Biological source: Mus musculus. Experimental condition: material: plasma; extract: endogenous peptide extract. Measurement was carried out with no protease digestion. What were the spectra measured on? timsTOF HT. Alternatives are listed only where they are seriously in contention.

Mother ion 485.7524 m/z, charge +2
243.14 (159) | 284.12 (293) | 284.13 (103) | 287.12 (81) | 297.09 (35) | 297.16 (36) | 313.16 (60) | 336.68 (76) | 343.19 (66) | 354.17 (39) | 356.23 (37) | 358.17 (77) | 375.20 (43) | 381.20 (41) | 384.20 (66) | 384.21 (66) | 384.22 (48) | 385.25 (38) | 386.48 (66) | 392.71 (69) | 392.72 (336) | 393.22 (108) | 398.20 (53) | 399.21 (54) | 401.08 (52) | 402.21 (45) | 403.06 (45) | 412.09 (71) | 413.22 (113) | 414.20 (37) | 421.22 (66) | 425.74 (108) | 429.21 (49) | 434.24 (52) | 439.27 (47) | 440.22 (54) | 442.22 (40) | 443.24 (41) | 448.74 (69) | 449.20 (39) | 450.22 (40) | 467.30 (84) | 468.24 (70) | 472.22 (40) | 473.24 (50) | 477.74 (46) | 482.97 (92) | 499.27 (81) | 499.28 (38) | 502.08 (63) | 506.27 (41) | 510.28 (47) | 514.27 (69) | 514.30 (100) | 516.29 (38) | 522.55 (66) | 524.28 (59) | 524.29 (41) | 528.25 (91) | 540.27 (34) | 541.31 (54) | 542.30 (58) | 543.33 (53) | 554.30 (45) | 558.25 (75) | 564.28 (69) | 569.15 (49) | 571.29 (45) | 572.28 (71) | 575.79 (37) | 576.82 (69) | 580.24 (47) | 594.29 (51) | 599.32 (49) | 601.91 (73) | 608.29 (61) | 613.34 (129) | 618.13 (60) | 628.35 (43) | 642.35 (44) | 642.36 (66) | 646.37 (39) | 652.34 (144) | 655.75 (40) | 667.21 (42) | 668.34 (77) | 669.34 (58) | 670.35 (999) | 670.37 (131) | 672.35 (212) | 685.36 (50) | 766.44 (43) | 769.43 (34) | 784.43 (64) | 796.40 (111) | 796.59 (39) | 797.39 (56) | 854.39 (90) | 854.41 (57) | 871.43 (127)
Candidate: VGAKGEAGPQG, probability 0.99
Mods: none
Chemical formula: C40H67N13O15
Bonds covered: 7 of 10
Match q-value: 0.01
Protein match: Collagen alpha-1(I) chain (Col1a1, P11087)
Matched peaks:
  284.12 y3-NH3
  356.23 b4
  358.17 y4
  375.20 b9-H2O(2+)
  384.20 b9(2+)
  429.21 y5
  514.30 a6
  524.28 b6-H2O
  542.30 b6
  558.25 y6
  613.34 b7
  642.36 a8
  652.34 b8-H2O
  670.35 b8
  796.40 y9-H2O
  797.39 y9-NH3
  854.39 y10-NH3
  871.43 y10